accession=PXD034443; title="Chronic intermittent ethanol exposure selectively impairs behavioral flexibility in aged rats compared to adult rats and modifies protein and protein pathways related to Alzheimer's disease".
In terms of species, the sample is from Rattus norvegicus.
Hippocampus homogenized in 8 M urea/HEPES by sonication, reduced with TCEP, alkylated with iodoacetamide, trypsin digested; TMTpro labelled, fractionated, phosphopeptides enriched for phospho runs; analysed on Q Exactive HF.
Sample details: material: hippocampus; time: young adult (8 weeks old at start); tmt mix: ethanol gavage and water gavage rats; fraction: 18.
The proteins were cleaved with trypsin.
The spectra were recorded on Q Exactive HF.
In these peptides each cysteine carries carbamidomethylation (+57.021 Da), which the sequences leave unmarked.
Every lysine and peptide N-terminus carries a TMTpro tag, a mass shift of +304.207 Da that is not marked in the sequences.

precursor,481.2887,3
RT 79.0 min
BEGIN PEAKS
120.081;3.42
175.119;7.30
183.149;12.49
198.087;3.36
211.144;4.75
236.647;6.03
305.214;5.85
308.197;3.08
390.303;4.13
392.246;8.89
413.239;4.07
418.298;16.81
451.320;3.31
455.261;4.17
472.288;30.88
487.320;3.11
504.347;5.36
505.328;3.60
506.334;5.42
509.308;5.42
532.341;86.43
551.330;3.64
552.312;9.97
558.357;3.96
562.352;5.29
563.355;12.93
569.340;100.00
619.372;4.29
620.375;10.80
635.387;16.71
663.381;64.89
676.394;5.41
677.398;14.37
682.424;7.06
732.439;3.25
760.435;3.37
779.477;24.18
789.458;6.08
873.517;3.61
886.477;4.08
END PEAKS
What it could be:
  LNMPLPPISR: almost certain
PTMs: only the fixed ones | Molecular formula: C59[13C]7H113N15[15N]2O16S | Calculated mass: 1440.8447 Da | Precursor mass error: -0.3 ppm | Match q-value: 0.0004 | Neutral mass: 1440.844 Da
Explained peaks:
m/z 569.340: y5
m/z 532.341: b2
m/z 663.381: b3
m/z 472.288: y4
m/z 779.477: y7
m/z 418.298: b1
m/z 635.387: a3
m/z 183.149: internal PL-CO
m/z 552.312: y5-NH3
m/z 175.119: y1
m/z 682.424: y6
m/z 236.647: y4++
m/z 305.214: cleaved tag
m/z 504.347: a2
m/z 211.144: internal PL
m/z 455.261: y4-NH3
m/z 390.303: a1
m/z 551.330: y5-H2O
m/z 873.517: b5
m/z 760.435: b4
m/z 732.439: a4
m/z 308.197: internal PLP